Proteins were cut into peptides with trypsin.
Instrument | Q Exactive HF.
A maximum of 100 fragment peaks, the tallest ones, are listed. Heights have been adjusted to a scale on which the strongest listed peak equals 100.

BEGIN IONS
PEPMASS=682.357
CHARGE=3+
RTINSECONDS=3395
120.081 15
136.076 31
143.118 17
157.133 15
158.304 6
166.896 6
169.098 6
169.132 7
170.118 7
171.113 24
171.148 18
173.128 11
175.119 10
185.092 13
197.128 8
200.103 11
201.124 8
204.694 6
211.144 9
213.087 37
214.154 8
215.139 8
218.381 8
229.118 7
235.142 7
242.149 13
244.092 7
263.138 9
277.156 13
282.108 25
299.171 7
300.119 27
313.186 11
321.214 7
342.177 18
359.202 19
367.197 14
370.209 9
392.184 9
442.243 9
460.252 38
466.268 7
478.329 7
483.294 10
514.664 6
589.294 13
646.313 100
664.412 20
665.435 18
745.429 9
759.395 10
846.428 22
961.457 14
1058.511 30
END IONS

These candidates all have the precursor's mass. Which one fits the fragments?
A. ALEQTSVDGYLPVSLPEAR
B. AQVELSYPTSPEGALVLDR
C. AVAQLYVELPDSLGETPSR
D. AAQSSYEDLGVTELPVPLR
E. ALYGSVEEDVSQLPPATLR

Answer: C

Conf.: 99%
Peak assignments:
175.119 → y1
359.202 → y3
460.252 → y4
589.294 → y5
646.313 → y6
759.395 → y7
846.428 → y8
961.457 → y9
1058.511 → y10
171.113 → b2
242.149 → b3
370.209 → b4
483.294 → b5
745.429 → b7
342.177 → y3-17
442.243 → y4-18
466.268 → b5-17
143.118 → a2
214.154 → a3
173.128 → SL-28 internal
185.092 → PS internal
200.103 → AQ internal
201.124 → SL internal
211.144 → LP internal
213.087 → PD internal
229.118 → VE internal
235.142 → YV-28 internal
263.138 → YV internal
277.156 → LY internal
282.108 → PDS-18 internal
299.171 → VAQ internal
300.119 → PDS internal
313.186 → AQL internal
392.184 → YVE internal
136.076 → Y immonium